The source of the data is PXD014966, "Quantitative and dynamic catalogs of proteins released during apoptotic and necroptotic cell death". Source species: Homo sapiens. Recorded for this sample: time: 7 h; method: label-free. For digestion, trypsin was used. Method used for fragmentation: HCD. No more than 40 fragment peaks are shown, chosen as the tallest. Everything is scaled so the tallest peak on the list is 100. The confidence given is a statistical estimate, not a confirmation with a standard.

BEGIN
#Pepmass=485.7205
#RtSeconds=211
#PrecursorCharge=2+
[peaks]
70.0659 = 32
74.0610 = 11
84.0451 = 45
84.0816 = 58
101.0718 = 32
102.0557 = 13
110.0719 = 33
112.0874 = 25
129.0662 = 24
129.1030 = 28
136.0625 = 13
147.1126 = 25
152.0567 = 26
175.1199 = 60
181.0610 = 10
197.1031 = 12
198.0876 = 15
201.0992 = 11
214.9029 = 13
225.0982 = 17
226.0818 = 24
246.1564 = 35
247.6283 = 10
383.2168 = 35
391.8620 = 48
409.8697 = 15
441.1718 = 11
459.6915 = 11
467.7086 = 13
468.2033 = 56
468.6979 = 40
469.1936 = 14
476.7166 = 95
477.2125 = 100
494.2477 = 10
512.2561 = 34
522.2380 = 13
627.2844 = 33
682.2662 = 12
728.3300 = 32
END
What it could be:
  QNTDEHAR [99%]
Modified residues: none | Monoisotopic mass: 969.4264 Da | Precursor error: +0.0 ppm | Cleavages seen: 6 of 7 | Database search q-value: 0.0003 | Protein: Dolichyl-diphosphooligosaccharide--protein glycosyltransferase subunit STT3B (STT3B, Q8TCJ2) | Position in protein: 593-600 | Order not shown by the fragments: Q1-N2
Fragment ions:
  477.2125 parent-NH3++
  476.7166 parent-H2O++
  175.1199 y1
  84.0451 Imm-E-H2O
  246.1564 y2
  383.2168 y3
  512.2561 y4
  110.0719 Imm-H
  627.2844 y5
  728.3300 y6
  101.0718 a1
  112.0874 Imm-R-NH3
  226.0818 b2-NH3
  225.0982 b2-H2O
  102.0557 Imm-E
  74.0610 Imm-T
  441.1718 b4-H2O
  247.6283 y4-H2O++
  494.2477 y4-H2O